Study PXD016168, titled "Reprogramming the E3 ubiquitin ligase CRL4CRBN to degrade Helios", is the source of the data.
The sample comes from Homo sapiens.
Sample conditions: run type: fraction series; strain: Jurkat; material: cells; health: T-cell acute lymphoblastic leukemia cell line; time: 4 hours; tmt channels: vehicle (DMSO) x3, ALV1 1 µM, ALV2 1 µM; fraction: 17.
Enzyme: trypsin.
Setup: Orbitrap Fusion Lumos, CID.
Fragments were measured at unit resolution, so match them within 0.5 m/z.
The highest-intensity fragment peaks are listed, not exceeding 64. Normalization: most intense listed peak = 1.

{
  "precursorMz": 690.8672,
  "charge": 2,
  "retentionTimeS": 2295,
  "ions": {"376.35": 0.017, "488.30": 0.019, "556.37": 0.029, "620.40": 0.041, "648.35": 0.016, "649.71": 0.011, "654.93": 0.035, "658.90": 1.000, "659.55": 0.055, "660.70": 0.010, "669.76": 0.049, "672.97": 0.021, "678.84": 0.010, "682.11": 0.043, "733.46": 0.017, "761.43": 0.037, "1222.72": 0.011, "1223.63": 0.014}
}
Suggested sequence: [TMT6plex]-EEC[Carbamidomethyl]IPM[Oxidation]K[TMT6plex]
Assignment confidence: probable, 90%
Lower-ranked matches: none found
Modifications: a TMT 6/10/11-plex tag on the N-terminus, carbamidomethylation on C3, oxidation on M6 and a TMT 6/10/11-plex tag on K7 | Chemical formula: C53[13C]8H103N11[15N]2O18S2 | Error: +0.3 ppm | Explained intensity: 9% | Bond coverage: 4 of 6 | Source protein: Histone-lysine N-methyltransferase NSD2 (NSD2, O96028) | Organism: Homo sapiens | Observed mass: 1379.720 Da | Order taken from the database: E1-E2, P5-M6
Fragment assignments: 376.35 [y1]; 488.30 [b2]; 648.35 [b3]; 682.11 [parent-18^2]; 761.43 [b4]